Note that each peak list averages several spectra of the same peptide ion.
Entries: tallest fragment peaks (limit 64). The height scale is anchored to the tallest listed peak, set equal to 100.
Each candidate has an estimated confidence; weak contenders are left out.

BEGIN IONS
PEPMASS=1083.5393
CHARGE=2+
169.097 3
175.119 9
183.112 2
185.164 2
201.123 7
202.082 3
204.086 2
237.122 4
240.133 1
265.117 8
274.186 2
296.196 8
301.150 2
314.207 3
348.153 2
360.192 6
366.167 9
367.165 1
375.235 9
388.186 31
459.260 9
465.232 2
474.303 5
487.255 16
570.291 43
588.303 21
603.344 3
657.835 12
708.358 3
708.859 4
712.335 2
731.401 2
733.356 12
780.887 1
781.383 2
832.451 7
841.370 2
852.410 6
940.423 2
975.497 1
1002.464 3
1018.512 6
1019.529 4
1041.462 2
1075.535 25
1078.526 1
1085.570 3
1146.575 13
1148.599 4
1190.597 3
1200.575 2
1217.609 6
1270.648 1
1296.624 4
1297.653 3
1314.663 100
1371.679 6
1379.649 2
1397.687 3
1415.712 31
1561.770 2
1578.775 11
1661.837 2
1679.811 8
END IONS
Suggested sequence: Q(pyro)YLVTYTPAAGGETQEVTVR (very high)
Modified residues: cyclisation to pyroglutamate on Q1; Theoretical neutral mass: 2165.0641 Da; Share of listed intensity explained: 90%; Bonds covered: 16 of 19; Source protein: Collagen alpha-1(XII) chain (Col12a1, Q60847); Location: 843-862
Peak labels: {"169.10": "internal PA", "175.12": "y1", "183.11": "internal VT-H2O", "201.12": "internal VT", "237.12": "internal TY-CO", "240.13": "internal PAA", "265.12": "internal TY", "274.19": "y2", "296.20": "internal LVT-H2O", "314.21": "internal LVT", "348.15": "internal TYT-H2O", "360.19": "a3", "366.17": "internal TYT", "367.17": "internal TYT isotope", "375.24": "y3", "388.19": "b3", "459.26": "a4", "465.23": "internal VTYT", "474.30": "y4", "487.26": "b4", "570.29": "b5-H2O", "588.30": "b5", "603.34": "y5", "657.84": "y13++", "708.36": "y14++", "708.86": "y14++ isotope", "731.40": "y6", "733.36": "b6-H2O", "780.89": "y15-H2O++", "781.38": "y15-NH3++", "832.45": "y7", "852.41": "b7", "1018.51": "y9", "1019.53": "y9 isotope", "1075.54": "y10", "1146.58": "y11", "1200.58": "y12-NH3", "1217.61": "y12", "1314.66": "y13", "1397.69": "y14-H2O", "1415.71": "y14", "1578.78": "y15", "1679.81": "y16"}

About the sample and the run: Material from Mus musculus was analysed. Method used for fragmentation: HCD.